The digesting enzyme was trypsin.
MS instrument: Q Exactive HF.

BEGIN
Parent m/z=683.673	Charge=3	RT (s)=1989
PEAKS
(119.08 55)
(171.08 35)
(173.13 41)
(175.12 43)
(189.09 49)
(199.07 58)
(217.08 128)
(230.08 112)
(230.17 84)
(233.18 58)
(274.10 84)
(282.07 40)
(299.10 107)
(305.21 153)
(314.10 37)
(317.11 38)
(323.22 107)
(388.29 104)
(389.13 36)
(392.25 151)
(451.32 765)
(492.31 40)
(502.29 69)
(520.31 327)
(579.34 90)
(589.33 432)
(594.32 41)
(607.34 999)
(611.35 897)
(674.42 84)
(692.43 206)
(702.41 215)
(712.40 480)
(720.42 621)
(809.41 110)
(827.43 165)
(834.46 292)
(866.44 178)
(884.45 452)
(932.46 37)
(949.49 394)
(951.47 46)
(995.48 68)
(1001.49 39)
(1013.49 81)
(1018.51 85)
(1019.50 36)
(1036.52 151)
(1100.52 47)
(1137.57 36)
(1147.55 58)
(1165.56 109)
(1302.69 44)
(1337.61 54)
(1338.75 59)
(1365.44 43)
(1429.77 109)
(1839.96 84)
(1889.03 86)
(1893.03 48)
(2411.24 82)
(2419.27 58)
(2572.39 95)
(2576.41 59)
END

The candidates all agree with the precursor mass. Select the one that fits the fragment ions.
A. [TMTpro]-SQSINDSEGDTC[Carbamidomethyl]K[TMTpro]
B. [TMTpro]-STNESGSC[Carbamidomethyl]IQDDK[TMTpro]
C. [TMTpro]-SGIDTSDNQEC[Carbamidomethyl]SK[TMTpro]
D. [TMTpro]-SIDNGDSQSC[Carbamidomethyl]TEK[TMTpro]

A: [TMTpro]-SQSINDSEGDTC[Carbamidomethyl]K[TMTpro]. How many b and y ions does each candidate match? 16 for A, 3 for B, 3 for C and 2 for D.

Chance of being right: 99%
Identified fragments: y1 = 451.32, y2 = 611.35, y3 = 712.40, y4 = 827.43, y5 = 884.45, y6 = 1013.49, y7 = 1100.52, b1 = 392.25, b2 = 520.31, b3 = 607.34, b4 = 720.42, b5 = 834.46, b6 = 949.49, b7 = 1036.52, b8 = 1165.56, b10 = 1337.61, y2-NH3 = 594.32, y4-H2O = 809.41, y5-H2O = 866.44, y6-H2O = 995.48, b2-H2O = 502.29, b3-H2O = 589.33, b4-H2O = 702.41, b6-NH3 = 932.46, b7-H2O = 1018.51, b7-NH3 = 1019.50, b8-H2O = 1147.55, a2 = 492.31, a3 = 579.34, a4 = 692.43, a8 = 1137.57, internal-SE-CO = 189.09, internal-SE-H2O = 199.07, internal-SE = 217.08, internal-ND = 230.08, internal-SEG = 274.10, internal-NDS-H2O = 299.10, internal-NDS = 317.11, internal-DSEG = 389.13, tag ion = 305.21